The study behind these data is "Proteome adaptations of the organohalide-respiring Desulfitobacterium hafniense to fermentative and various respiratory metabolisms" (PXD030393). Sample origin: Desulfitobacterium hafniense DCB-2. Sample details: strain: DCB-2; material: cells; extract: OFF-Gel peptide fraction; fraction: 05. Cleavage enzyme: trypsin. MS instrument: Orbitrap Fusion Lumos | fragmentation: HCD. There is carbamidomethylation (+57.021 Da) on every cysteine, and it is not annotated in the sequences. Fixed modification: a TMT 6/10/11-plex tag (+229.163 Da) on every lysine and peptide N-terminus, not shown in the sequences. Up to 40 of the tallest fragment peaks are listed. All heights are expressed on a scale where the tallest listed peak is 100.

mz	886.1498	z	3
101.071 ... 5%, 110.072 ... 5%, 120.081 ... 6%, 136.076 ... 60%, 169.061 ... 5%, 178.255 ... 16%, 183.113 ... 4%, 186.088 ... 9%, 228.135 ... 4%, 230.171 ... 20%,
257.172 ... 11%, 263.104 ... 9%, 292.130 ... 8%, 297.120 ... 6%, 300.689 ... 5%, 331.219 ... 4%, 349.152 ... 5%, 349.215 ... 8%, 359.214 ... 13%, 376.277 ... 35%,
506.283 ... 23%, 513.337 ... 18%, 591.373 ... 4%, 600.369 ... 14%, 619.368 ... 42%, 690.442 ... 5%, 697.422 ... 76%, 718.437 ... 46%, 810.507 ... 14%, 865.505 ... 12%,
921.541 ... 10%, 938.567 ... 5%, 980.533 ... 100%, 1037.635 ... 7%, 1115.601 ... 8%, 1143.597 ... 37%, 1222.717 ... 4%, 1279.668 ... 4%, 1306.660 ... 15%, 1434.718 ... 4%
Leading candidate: EFLVFDYYQGQVQLPSHK
Certainty: very high
Alternative assignments: n/a
Mods: only the fixed ones
Mass error: +6.5 ppm
Explained intensity: 95%
Protein match: Hydrolase (Dhaf_4886, B8G0E4)
Residues: 27-44
Stretches of unproven order: G10-Q11
Annotated peaks: 101.071 = imm Q | 110.072 = imm H | 120.081 = imm F | 136.076 = imm Y | 186.088 = internal QG | 228.135 = internal QV | 230.171 = tag ion | 257.172 = y2++ | 263.104 = internal FD | 292.130 = internal YQ | 300.689 = y3++ | 331.219 = a1 | 349.152 = internal YQG | 349.215 = y4++ | 359.214 = b1 | 376.277 = y1 | 506.283 = b2 | 513.337 = y2 | 591.373 = a3 | 600.369 = y3 | 619.368 = b3 | 690.442 = a4 | 697.422 = y4 | 718.437 = b4 | 810.507 = y5 | 865.505 = b5 | 921.541 = y6-NH3 | 938.567 = y6 | 980.533 = b6 | 1037.635 = y7 | 1115.601 = a7 | 1143.597 = b7 | 1222.717 = y9 | 1306.660 = b8 | 1434.718 = b9